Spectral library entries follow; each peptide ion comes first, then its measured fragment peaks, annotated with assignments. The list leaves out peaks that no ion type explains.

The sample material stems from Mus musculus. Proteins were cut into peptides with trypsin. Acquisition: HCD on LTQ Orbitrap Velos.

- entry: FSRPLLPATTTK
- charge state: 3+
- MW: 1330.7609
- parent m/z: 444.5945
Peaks
Masse 120.081 Int. 63 (imm. F)
Masse 129.102 Int. 47 (y1-H2O)
Masse 130.086 Int. 24 (y1-NH3)
Masse 147.112 Int. 39 (y1)
Masse 248.160 Int. 28 (y2)
Masse 252.132 Int. 13 (internal PAT-H2O)
Masse 270.145 Int. 20 (internal PAT)
Masse 309.676 Int. 30 (y6++)
Masse 349.207 Int. 20 (y3)
Masse 391.205 Int. 48 (b3)
Masse 450.256 Int. 28 (y4)
Masse 488.261 Int. 15 (b4)
Masse 521.288 Int. 35 (y5)
Masse 573.351 Int. 100 (a5)
Masse 600.337 Int. 10 (y6-H2O)
Masse 601.346 Int. 97 (b5)
Masse 618.347 Int. 50 (y6)
Masse 686.431 Int. 50 (a6)
Masse 714.433 Int. 24 (b6)
//
Reliability: confident, 99%

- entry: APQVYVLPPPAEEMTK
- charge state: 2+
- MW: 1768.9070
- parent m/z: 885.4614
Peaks
Masse 129.102 Int. 10 (y1-H2O)
Masse 136.075 Int. 28 (imm. Y)
Masse 141.102 Int. 12 (a2)
Masse 147.113 Int. 6 (y1)
Masse 169.097 Int. 10 (b2)
Masse 248.159 Int. 5 (y2)
Masse 279.146 Int. 9 (b3-H2O)
Masse 298.137 Int. 10 (internal PAE)
Masse 325.187 Int. 49 (internal PQV)
Masse 363.203 Int. 12 (internal PPPA)
Masse 368.230 Int. 15 (a4)
Masse 391.194 Int. 5 (internal QVY)
Masse 395.192 Int. 12 (internal PPAE)
Masse 396.223 Int. 26 (b4)
Masse 488.252 Int. 17 (internal PQVY)
Masse 492.245 Int. 14 (internal PPPAE)
Masse 508.240 Int. 6 (y4)
Masse 524.233 Int. 11 (internal PPAEE)
Masse 559.294 Int. 17 (b5)
Masse 587.313 Int. 8 (internal PQVYV)
Masse 621.283 Int. 13 (internal PPPAEE)
Masse 637.274 Int. 7 (y5)
Masse 655.272 Int. 7 (internal PPAEEM)
Masse 658.349 Int. 8 (b6)
Masse 805.373 Int. 25 (y7)
Masse 902.427 Int. 69 (y8)
Masse 981.485 Int. 10 (y9-H2O)
Masse 999.481 Int. 100 (y9)
Masse 1112.554 Int. 11 (y10)
//
Reliability: confident, 99%